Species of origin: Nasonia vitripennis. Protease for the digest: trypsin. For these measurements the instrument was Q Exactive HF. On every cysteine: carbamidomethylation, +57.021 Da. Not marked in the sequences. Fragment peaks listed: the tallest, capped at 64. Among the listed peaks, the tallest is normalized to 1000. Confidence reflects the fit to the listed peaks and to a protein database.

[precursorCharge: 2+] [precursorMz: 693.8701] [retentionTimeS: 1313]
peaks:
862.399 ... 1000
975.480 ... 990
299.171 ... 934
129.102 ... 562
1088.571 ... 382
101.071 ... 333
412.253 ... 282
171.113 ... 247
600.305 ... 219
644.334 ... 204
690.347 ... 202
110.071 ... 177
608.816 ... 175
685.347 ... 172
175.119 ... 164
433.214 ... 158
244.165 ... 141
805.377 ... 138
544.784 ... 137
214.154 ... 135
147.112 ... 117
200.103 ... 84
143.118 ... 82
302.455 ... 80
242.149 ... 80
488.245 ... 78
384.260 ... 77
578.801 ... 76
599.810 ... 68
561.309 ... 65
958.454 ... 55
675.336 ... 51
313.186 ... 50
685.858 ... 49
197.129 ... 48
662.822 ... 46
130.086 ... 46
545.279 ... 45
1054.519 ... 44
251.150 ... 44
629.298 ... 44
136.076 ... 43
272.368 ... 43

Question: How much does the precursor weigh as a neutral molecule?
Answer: 1385.726 Da. Working: subtract the proton mass 1.00728 from the m/z, then multiply by 2.

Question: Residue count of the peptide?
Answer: Peptide length = 13 residues.

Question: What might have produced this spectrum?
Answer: VAQILGDEKGSNR (prob. 0.99)

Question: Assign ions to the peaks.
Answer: {"y1 +R": 175.119, "y4 +GSN": 433.214, "y5 +K": 561.309, "y6 +E": 690.347, "y7 +D": 805.377, "y8 +G": 862.399, "y9 +L": 975.480, "y9++": 488.245, "y10 +I": 1088.571, "y10++": 544.784, "y11++ +Q": 608.816, "y12++ +A": 644.334, "b2 +VA": 171.113, "b3 +Q": 299.171, "b4 +I": 412.253, "y9-NH3": 958.454, "y11-H2O++": 599.810, "y11-NH3++": 600.305, "a2": 143.118, "a4": 384.260, "int AQ": 200.103, "int QI-CO": 214.154, "int QI": 242.149, "int AQI": 313.186, "Q immonium": 101.071}

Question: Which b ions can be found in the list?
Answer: b2, b3 and b4.

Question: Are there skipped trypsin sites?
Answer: It contains 1, located after K9.

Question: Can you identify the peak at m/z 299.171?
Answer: Ion b3 is the peak at m/z 299.171: the first 3 residues (VAQ), charge 1+.

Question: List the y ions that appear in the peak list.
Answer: y1, y4, y5, y6, y7, y8, y9, y10, y11 and y12.